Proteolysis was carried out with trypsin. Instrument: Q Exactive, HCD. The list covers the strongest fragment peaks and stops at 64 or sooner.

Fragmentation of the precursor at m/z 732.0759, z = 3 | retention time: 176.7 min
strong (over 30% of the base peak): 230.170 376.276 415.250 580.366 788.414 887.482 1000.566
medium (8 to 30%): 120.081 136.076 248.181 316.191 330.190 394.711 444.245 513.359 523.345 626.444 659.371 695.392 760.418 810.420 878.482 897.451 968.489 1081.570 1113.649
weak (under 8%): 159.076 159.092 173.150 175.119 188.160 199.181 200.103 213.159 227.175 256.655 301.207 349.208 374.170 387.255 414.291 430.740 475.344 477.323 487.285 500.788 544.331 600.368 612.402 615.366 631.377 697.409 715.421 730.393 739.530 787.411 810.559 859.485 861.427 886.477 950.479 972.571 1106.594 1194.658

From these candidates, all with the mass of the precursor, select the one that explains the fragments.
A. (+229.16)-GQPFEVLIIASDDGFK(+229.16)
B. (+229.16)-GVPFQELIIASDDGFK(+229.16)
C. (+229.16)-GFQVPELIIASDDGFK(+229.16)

A
For the b and y ions, the match counts are 15 for A, 12 for B and 12 for C.

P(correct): 99%
Ion assignments: {"120.081": "F immonium", "159.076": "internal-AS", "199.181": "internal-LI-CO", "213.159": "internal-VL", "227.175": "internal-LI", "230.170": "tag ion", "374.170": "internal-PFE", "376.276": "y1", "387.255": "a2", "415.250": "b2", "523.345": "y2", "580.366": "y3", "631.377": "a4", "659.371": "b4", "695.392": "y4", "760.418": "a5", "788.414": "b5", "810.420": "y5", "859.485": "a6", "887.482": "b6", "897.451": "y6", "950.479": "y7-H2O", "968.489": "y7", "972.571": "a7", "1000.566": "b7", "1081.570": "y8", "1113.649": "b8", "1194.658": "y9"}